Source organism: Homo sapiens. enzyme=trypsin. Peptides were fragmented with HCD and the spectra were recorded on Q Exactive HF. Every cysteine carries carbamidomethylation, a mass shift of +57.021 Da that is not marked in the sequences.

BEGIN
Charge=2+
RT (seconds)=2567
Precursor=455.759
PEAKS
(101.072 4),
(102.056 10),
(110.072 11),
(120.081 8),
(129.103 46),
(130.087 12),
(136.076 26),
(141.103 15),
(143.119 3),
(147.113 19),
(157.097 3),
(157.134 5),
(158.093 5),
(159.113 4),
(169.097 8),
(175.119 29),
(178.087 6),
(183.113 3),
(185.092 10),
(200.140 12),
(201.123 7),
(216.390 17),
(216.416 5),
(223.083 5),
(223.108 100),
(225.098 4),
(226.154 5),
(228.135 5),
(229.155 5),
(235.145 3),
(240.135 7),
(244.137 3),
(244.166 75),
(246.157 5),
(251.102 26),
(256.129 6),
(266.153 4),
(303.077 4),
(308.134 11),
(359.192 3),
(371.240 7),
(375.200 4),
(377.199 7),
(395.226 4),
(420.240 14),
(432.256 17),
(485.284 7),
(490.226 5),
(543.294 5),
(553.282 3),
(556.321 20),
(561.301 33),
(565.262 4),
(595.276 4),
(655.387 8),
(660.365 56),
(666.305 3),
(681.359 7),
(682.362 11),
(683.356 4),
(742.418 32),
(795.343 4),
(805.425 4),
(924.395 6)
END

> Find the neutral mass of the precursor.
Mass (neutral) 909.503 Da, computed as (m/z − 1.00728) × 2.

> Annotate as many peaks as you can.
175.119: y1; 371.240: y3; 485.284: y4; 556.321: y5; 655.387: y6; 742.418: y7; 420.240: y8++; 169.097: b2; 256.129: b3; 158.093: y1-NH3; 141.103: a2; 228.135: a3

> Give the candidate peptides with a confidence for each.
APSVANPVR (0.99)
Likely interfering peptide: LAEKEETGMAMR [z=3] - 377.199: y3; 565.262: y5; 666.305: y6; 795.343: y7; 924.395: y8